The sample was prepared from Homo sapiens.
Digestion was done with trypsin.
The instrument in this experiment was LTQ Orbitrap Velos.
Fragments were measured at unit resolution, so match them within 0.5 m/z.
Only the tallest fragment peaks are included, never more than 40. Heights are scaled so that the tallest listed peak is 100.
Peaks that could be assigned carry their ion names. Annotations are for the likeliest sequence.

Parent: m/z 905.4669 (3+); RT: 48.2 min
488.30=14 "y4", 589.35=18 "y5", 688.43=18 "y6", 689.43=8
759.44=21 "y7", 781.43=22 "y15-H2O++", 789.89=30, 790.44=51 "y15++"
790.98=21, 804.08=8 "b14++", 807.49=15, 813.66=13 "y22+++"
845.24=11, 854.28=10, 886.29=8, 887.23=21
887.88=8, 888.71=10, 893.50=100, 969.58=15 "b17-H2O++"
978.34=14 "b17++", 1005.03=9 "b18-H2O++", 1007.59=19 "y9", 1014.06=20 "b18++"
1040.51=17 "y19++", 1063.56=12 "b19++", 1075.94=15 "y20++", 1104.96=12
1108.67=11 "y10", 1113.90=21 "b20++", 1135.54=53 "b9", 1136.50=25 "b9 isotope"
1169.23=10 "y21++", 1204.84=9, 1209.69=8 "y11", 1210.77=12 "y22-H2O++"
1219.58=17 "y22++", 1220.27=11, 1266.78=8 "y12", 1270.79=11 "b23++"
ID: YLTWASRQEPSQ[Deamidated]GTTTFAVTSILR [0.80] or YLTWASRQ[Deamidated]EPSQGTTTFAVTSILR [0.10]
The site of the modification is ambiguous.
Organism: Homo sapiens